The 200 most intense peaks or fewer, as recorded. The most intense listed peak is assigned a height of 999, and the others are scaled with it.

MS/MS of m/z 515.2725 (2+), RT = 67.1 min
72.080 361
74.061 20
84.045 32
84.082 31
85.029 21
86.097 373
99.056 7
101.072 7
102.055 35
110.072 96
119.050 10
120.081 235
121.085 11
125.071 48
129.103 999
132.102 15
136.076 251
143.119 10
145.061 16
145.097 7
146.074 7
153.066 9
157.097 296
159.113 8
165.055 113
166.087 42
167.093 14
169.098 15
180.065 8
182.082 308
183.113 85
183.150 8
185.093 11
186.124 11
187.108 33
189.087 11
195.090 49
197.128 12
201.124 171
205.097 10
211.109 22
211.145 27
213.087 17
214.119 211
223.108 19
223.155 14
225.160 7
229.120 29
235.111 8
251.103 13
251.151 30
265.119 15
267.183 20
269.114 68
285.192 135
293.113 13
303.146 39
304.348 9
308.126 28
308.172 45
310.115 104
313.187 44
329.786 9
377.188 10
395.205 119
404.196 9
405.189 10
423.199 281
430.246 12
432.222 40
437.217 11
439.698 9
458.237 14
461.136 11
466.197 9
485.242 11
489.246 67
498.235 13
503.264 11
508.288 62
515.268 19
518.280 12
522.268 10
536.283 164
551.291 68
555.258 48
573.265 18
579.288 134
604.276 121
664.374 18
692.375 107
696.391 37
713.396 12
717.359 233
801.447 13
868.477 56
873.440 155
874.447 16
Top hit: GVGVIDGHIY 99%
Monoisotopic mass: 1028.5291 Da
Precursor error: +1.3 ppm
Protein match: Kelch-like ECH-associated protein 1 (KEAP1, Q14145)
Precursor neutral mass: 1028.530 Da
Order not fixed by the main ion series: G1-V2, H8-I9
What each peak is: 72.080 imm V, 86.097 imm L/I, 110.072 imm H, 129.103 a2, 136.076 imm Y, 157.097 b2, 167.093 int(GH-CO), 182.082 y1, 186.124 a3, 195.090 int(GH), 201.124 int(ID-CO), 214.119 b3, 223.155 int(HI-CO), 229.120 int(ID), 251.151 int(HI), 285.192 a4, 308.172 int(GHI), 310.115 int(DGH), 313.187 b4, 423.199 int(IDGH), 432.222 y3, 489.246 y4, 604.276 y5, 717.359 y6, 873.440 y8, 874.447 y8 isotope

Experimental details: organism=Homo sapiens. Sample conditions: extract: MHC class I immunoprecipitated peptides. The peptides went into the measurement without being digested by a protease. The measurements were made on orbitrap.